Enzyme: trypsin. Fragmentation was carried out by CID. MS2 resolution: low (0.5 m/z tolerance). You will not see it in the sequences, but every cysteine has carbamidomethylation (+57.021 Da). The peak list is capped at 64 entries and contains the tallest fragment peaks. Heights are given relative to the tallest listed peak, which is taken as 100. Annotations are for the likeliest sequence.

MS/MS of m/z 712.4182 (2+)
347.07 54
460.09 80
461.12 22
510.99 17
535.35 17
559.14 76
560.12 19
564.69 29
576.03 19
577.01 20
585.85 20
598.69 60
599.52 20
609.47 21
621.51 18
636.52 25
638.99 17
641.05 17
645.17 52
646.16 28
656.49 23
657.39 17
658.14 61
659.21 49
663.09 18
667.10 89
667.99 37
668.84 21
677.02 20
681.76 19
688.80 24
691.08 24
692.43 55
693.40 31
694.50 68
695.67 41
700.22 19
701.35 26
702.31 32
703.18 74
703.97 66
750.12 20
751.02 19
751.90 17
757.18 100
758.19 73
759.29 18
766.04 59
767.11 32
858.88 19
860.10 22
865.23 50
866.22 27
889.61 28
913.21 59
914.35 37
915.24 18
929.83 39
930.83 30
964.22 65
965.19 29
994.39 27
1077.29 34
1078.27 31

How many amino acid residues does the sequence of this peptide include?
A total of 14 residues.

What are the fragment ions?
{"347.07": "y3 +TAR", "460.09": "y4 +L", "559.14": "y5 +V", "658.14": "y6 +V", "757.18": "y7 +V", "913.21": "y9 +GV", "564.69": "y11²⁺ +SQ", "510.99": "b5", "667.10": "b7 +GV", "766.04": "b8 +V", "865.23": "b9 +V", "964.22": "b10 +V", "1077.29": "b11 +L", "641.05": "y6-NH3", "703.18": "p-H2O²⁺", "461.12": "y4 isotope", "560.12": "y5 isotope", "667.99": "b7 isotope", "767.11": "b8 isotope", "866.22": "b9 isotope", "914.35": "y9 isotope", "965.19": "b10 isotope"}

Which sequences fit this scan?
[Gln->pyro-Glu]-QLASQGVVVVLTAR (confident, 99%)

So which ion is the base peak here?
The ion at m/z 757.18 is y7, corresponding to the last 7 residues (VVVLTAR), charge 1+.

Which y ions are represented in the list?
y3, y4, y5, y6, y7, y9 and y11.

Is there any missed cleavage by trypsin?
There are none.

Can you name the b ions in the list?
b5, b7, b8, b9, b10 and b11.